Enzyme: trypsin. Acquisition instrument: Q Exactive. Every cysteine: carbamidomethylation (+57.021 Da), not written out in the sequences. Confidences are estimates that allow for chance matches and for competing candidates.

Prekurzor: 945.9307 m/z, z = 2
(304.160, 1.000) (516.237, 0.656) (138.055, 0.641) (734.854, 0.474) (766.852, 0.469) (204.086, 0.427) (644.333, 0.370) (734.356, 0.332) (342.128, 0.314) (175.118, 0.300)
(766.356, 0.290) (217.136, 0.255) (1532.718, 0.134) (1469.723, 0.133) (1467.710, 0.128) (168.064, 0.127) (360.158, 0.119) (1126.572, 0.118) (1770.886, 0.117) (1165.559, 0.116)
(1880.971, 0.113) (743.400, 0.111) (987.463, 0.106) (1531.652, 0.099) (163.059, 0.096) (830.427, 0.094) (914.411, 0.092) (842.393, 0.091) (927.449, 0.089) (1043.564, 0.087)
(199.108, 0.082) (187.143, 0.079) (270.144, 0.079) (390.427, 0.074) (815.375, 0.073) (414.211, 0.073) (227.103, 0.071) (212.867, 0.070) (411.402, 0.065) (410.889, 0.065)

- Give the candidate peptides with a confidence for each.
  MLDPEDM[Oxidation]VNSVKPDER
Match confidence: confident

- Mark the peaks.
  175.118 = y1, 199.108 = internal-PE-28, 217.136 = a2, 227.103 = internal-PE, 304.160 = y2, 342.128 = internal-DPE, 360.158 = b3, 516.237 = y4, 644.333 = y5, 734.356 = y13-64(2+), 734.854 = y13-64(2+) M+1, 743.400 = y6, 766.356 = y13(2+), 766.852 = y13(2+) M+1, 830.427 = y7, 927.449 = y8-17, 1467.710 = y13-64

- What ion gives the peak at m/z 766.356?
  The m/z 766.356 peak is y13(2+), meaning the last 13 residues (PEDMVNSVKPDER), charge 2+.